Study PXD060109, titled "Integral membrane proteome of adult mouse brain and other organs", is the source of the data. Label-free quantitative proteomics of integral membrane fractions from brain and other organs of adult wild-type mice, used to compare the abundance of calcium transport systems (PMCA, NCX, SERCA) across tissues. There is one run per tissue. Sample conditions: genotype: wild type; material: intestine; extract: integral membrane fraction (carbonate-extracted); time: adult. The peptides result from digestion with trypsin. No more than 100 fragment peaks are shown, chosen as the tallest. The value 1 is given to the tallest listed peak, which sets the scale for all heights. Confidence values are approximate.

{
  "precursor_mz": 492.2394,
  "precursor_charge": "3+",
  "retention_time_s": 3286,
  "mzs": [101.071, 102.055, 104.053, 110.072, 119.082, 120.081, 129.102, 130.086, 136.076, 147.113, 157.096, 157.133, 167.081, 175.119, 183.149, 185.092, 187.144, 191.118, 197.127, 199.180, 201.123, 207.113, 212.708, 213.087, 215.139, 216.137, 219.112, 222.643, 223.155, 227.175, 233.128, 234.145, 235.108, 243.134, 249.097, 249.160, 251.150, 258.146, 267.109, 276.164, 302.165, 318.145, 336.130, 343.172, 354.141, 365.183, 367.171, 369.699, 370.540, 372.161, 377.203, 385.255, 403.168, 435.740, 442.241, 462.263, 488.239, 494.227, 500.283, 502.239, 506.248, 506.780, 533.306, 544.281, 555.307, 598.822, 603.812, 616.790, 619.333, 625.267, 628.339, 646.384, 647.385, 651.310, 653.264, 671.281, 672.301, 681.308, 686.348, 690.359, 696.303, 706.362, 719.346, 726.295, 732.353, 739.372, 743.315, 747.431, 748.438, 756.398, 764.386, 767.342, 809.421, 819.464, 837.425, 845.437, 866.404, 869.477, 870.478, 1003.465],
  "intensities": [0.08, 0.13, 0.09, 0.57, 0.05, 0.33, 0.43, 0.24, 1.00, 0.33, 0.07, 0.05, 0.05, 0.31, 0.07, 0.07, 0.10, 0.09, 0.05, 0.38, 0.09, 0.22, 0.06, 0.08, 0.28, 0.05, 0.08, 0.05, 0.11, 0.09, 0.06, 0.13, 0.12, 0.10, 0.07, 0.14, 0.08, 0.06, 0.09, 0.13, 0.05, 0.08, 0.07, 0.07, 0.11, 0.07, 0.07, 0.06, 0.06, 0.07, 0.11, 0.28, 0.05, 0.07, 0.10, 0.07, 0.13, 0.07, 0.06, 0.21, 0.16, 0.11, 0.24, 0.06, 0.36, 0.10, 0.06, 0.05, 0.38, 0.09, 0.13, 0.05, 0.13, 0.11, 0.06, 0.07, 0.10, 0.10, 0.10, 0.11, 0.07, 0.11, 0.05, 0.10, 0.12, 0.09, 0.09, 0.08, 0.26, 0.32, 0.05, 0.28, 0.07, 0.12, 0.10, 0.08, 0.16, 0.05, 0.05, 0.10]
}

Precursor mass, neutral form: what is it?
Neutral mass: 1473.696 Da; formula: (m/z − 1.00728) × 3.

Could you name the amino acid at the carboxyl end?
Lysine [K].

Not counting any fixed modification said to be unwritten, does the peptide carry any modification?
Nope.

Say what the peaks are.
| m/z | ion |
|---|---|
| 147.113 | y1 +K |
| 234.145 | y2 +S |
| 365.183 | y3 +M |
| 494.227 | y4 +E |
| 625.267 | y5 +M |
| 696.303 | y6 +A |
| 767.342 | y7 +A |
| 866.404 | y8 +V |
| 1003.465 | y9 +H |
| 502.239 | y9++ |
| 616.790 | y11++ +TQ |
| 681.308 | y12++ +E |
| 243.134 | b2 +IE |
| 129.102 | y1-H2O |
| 130.086 | y1-NH3 |
| 216.137 | y2-H2O |
| 672.301 | y12-H2O++ |
| 690.359 | b6-H2O |
| 215.139 | a2 |
| 367.171 | int TQH |
| 101.071 | imm Q |
| 102.055 | imm E |
| 104.053 | imm M |
| 110.072 | imm H |

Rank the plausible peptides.
IETQHVAAMEMSK, probability 99%
Probable co-eluting peptide: IIQQDPLR, 2+, precursor 491.79. Ions: y1 175.119, b2 227.175, y3 385.255, y4 500.283, y5 628.339, y6 756.398, y7 869.477